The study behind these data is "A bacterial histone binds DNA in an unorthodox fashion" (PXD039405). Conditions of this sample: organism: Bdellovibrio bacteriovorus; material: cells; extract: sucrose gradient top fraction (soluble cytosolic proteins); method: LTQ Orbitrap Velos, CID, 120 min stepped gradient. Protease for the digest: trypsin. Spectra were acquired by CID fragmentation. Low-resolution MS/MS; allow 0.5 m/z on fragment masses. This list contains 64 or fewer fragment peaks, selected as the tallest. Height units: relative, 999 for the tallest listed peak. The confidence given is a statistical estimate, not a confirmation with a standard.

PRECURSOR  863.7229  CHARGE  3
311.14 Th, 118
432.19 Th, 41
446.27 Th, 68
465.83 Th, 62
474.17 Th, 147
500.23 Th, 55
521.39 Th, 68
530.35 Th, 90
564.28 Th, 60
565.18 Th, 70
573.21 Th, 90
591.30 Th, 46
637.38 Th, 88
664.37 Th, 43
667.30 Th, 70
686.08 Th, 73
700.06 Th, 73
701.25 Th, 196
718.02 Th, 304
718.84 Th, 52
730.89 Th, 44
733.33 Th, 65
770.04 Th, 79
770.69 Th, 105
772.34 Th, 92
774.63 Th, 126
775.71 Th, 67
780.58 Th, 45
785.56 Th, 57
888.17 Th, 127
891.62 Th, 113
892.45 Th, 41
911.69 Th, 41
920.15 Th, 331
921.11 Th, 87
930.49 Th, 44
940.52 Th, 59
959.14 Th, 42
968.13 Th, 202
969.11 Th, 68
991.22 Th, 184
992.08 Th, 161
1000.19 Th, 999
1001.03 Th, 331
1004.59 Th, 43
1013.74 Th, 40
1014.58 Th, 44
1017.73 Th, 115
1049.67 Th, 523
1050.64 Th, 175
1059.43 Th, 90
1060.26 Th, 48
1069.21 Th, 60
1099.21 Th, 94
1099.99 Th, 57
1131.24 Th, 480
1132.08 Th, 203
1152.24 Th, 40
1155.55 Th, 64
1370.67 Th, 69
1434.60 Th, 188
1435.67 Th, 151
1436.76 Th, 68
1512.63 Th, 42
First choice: EAQYVC[+57.0215]GPHLPYDEASAHEM[+15.9949]IR
P(correct): 99%
Modified residues: carbamidomethylation on C6 and oxidation on M20; Source protein: Asparaginase (Bd2485, Q6MKB9); Protein's organism: Bdellovibrio bacteriovorus; Residues whose order the peaks leave open: E1-Q3, P8-H9, P11-D13, A15-S16, E19-R22
Matched peaks:
311.14: b3-H2O
465.83: y8²⁺
474.17: b4-H2O
530.35: y9²⁺
564.28: y4
573.21: b5-H2O
591.30: b5
701.25: y5
718.02: y12²⁺
733.33: b6-H2O
772.34: y6
774.63: y13²⁺
888.17: b8-NH3
891.62: y15²⁺
920.15: y16²⁺
930.49: y8
991.22: y17-H2O²⁺ or y17-NH3²⁺
1000.19: y17²⁺
1013.74: b18²⁺
1049.67: y18²⁺
1059.43: y9
1060.26: y9 13C
1131.24: y19²⁺
1155.55: b10
1434.60: y12
1435.67: y12 13C
1512.63: b13-H2O